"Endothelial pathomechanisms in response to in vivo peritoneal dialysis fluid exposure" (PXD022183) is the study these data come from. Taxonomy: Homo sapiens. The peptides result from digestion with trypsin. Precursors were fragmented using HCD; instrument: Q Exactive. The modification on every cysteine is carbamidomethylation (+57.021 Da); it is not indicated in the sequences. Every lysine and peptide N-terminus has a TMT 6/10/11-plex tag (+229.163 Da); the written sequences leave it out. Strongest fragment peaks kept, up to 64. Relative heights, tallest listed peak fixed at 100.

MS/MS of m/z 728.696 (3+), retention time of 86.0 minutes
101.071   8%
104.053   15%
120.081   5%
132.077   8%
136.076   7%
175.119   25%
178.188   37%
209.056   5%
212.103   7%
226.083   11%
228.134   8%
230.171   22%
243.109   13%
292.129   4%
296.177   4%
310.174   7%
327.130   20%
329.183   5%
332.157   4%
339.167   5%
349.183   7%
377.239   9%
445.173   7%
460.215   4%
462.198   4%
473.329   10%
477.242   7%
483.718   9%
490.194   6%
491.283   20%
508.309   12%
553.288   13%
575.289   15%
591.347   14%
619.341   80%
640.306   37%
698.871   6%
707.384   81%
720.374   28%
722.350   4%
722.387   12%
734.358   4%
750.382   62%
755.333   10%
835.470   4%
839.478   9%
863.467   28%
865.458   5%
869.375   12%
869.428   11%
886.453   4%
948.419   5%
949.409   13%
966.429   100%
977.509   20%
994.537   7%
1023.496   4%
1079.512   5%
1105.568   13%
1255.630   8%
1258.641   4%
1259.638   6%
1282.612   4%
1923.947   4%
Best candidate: FNQMLNQIPNDYQSSR, very strong
Modified residues: only the fixed ones
Molecular formula: C91[13C]4H147N26[15N]O30S
Backbone bonds with an ion: 14 of 15
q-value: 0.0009
Taxon: Homo sapiens
Measured neutral mass: 2183.066 Da
Identified fragments:
m/z 101.071: immonium Q
m/z 104.053: immonium M
m/z 120.081: immonium F
m/z 136.076: immonium Y
m/z 175.119: y1+
m/z 212.103: PN internal
m/z 228.134: LN internal
m/z 230.171: cleaved tag
m/z 243.109: NQ internal
m/z 292.129: YQ internal
m/z 327.130: PND internal
m/z 332.157: y3-NH3+
m/z 349.183: y3+
m/z 377.239: b1+
m/z 460.215: y4-NH3+
m/z 477.242: y4+
m/z 483.718: y8++
m/z 490.194: PNDY internal
m/z 491.283: b2+
m/z 591.347: a3+
m/z 619.341: b3+
m/z 640.306: y5+
m/z 722.387: a4+
m/z 750.382: b4+
m/z 755.333: y6+
m/z 835.470: a5+
m/z 863.467: b5+
m/z 869.375: y7+
m/z 948.419: y8-H2O+
m/z 949.409: y8-NH3+
m/z 966.429: y8+
m/z 977.509: b6+
m/z 1079.512: y9+
m/z 1105.568: b7+